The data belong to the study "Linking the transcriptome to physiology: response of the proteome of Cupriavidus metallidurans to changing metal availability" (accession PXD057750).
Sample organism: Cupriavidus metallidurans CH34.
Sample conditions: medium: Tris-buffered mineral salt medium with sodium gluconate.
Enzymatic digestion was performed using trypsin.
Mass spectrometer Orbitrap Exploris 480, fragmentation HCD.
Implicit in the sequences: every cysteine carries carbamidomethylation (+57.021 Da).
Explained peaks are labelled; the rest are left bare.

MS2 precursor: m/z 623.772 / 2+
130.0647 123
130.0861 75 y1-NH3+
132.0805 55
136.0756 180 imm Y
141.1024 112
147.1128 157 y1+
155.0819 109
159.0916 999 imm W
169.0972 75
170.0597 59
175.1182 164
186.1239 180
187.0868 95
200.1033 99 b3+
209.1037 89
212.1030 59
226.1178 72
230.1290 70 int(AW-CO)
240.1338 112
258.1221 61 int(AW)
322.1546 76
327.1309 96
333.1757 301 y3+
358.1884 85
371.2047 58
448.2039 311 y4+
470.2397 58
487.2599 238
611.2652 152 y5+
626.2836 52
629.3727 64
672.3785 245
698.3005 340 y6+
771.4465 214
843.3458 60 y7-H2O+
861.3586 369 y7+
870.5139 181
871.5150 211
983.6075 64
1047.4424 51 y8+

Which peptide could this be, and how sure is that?
* AGAWYSYN[+0.9840]GEK - 99%

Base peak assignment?
That's imm W at m/z 159.0916, in other words the immonium ion of tryptophan.

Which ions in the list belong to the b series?
b3.

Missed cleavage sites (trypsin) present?
None.

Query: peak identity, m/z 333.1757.
The peak at m/z 333.1757 comes from y3+, that is, the last 3 residues (GEK), charge 1+.